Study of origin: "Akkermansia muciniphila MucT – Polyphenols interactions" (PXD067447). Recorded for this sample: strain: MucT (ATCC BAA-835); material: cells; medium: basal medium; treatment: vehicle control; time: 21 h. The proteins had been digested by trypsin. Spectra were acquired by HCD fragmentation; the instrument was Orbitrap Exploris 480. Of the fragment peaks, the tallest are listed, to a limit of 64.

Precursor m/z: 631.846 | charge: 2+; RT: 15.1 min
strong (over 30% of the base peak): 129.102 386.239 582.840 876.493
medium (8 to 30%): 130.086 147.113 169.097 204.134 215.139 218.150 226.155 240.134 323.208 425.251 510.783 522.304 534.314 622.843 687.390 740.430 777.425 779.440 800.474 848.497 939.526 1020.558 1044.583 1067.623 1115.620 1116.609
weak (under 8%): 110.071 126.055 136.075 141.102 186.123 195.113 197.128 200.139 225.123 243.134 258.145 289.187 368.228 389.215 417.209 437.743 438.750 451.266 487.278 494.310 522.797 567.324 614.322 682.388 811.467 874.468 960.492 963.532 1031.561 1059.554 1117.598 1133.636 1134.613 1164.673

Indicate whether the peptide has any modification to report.
None.

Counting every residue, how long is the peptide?
11 residues.

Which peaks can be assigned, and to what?
y1 at 147.113, y2 at 204.134, y6 at 687.390, y7 at 800.474, y8 at 963.532, y9 at 1020.558, y9++ at 510.783, y10 at 1133.636, y10++ at 567.324, b2 at 243.134, b8 at 960.492, b9 at 1059.554, y1-H2O at 129.102, y1-NH3 at 130.086, y2-H2O at 186.123, y10-NH3 at 1116.609, b2-H2O at 225.123, a2 at 215.139, a9 at 1031.561, precursor-H2O++ at 622.843, imm Y at 136.075

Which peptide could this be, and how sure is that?
ELGYINRNVGK
ID confidence: confident

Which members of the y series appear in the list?
y1, y2, y6, y7, y8, y9 and y10.

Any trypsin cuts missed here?
The enzyme failed to cut after R7, giving a count of 1.

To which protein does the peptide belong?
DNA-directed RNA polymerase subunit beta' (rpoC, B2UQY1), residues 599 to 609.